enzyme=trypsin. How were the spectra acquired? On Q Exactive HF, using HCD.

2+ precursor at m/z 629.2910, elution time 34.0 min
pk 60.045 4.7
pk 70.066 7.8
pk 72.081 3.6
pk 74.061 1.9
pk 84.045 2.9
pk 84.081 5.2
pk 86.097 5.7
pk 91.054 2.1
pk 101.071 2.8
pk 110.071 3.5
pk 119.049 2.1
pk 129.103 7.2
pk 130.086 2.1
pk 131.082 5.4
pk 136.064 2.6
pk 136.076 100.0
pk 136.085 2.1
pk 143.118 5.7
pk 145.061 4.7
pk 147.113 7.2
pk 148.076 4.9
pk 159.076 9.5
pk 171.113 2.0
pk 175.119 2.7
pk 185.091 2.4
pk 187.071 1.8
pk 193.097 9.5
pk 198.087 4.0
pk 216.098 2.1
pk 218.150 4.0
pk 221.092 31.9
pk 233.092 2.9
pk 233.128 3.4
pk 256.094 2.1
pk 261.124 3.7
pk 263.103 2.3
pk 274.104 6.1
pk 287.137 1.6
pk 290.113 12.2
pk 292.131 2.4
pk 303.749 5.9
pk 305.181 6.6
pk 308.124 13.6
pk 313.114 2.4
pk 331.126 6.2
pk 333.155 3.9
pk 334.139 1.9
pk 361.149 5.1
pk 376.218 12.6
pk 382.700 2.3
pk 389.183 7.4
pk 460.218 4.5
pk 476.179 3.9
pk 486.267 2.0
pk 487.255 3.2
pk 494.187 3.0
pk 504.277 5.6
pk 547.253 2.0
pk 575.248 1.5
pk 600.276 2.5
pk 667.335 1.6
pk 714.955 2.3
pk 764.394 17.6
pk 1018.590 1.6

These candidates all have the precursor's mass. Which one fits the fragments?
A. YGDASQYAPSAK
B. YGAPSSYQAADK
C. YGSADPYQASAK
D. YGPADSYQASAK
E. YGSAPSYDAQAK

YGSADPYQASAK, candidate C.

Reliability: almost certain
Assignments:
ion	m/z
imm. S	60.045
imm. P	70.066
imm. Q-NH3	84.045
imm. K-NH3	84.081
imm. Q	101.071
y1-H2O+	129.103
y1-NH3+	130.086
int(SA-CO)	131.082
imm. Y	136.076
int(GS)	145.061
y1+	147.113
int(SA)	159.076
int(AD)	187.071
a2+	193.097
int(GSA-H2O)	198.087
int(GSA)	216.098
y2+	218.150
b2+	221.092
int(PY-CO)	233.128
int(SAD-H2O)	256.094
int(PY)	261.124
int(SAD)	274.104
int(QAS)	287.137
b3-H2O+	290.113
int(YQ)	292.131
y3+	305.181
b3+	308.124
int(GSAD)	331.126
b4-H2O+	361.149
y4+	376.218
y7++	382.700
int(PYQ)	389.183
int(PYQA)	460.218
b5-H2O+	476.179
y5-H2O+	486.267
y5-NH3+	487.255
b5+	494.187
y5+	504.277
int(PYQAS)	547.253
y6+	667.335
y7+	764.394